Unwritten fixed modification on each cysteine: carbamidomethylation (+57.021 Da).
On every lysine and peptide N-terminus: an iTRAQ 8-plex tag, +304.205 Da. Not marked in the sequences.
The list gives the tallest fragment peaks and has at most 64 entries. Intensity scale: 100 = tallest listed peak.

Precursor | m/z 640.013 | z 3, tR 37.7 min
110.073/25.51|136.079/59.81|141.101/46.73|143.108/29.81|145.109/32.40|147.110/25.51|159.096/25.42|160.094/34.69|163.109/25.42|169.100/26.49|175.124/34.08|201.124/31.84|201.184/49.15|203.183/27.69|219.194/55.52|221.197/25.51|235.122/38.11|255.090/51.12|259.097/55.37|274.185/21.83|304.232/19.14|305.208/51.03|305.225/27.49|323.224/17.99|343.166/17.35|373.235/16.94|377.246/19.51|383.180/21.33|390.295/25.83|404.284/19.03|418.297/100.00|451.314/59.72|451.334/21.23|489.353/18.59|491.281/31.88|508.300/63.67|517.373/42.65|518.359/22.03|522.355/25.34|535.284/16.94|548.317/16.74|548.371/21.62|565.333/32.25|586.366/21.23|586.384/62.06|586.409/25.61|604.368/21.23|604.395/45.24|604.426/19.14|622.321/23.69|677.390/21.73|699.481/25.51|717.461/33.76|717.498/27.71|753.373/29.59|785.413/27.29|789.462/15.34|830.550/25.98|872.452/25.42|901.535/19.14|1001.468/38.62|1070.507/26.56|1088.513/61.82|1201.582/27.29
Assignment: IVSLLSESYNPHVR, probability 99%
Mods: only the fixed ones
Elemental formula: C79[13C]7H140N23[15N]O25
Calculated mass: 1917.0627 Da
Bond coverage: 10 of 13
Neutral mass: 1917.017 Da
Order not fixed by the main ion series: Y9-N10, P11-H12, V13-R14
Peaks accounted for:
* 418.297 = b1
* 508.300 = y4
* 586.384 = b3-18
* 1088.513 = y9
* 604.395 = b3
* 517.373 = b2
* 1001.468 = y8
* 491.281 = y4-17
* 785.413 = y6
* 1201.582 = y10
* 1070.507 = y9-18
* 830.550 = b5
* 390.295 = a1
* 110.073 = Imm-H
* 699.481 = b4-18
* 872.452 = y7
* 274.185 = y2

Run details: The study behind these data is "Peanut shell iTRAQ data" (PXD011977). Biological source: Arachis hypogaea. Conditions of this sample: run type: fraction series; material: shell; extract: high-pH reversed-phase peptide fraction; itraq channels: mixed treatment conditions. Digestion was done with trypsin. The mass spectrometer was TripleTOF 5600.